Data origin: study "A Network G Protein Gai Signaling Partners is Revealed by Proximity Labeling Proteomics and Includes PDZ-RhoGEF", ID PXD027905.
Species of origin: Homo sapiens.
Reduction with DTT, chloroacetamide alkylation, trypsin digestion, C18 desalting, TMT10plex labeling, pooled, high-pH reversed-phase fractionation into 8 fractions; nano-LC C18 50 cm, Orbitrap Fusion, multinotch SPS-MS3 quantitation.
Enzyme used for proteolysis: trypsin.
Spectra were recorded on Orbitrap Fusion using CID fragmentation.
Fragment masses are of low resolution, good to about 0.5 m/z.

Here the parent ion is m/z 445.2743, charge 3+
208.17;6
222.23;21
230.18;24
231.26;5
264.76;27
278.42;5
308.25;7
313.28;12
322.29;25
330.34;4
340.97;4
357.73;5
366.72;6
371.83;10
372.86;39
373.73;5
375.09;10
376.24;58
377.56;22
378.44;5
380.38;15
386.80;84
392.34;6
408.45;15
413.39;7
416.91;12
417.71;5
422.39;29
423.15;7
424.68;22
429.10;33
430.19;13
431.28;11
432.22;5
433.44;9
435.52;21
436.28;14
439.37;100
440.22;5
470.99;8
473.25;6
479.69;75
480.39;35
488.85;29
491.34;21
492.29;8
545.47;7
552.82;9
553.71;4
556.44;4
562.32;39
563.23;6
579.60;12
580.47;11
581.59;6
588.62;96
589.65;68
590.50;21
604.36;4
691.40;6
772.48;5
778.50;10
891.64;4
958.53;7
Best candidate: [TMT6plex]-QTDGILTK[TMT6plex]
Probability correct: 0.60
Next best: -
Peak identities: 330.34 = a(1), 371.83 = y(5)-H2O 2+, 372.86 = b(5) 2+, 376.24 = y(1), 429.10 = b(6) 2+, 439.37 = precursor-H2O 3+, 470.99 = b(7)-H2O 2+, 479.69 = b(7) 2+, 488.85 = y(7) 2+, 958.53 = b(7)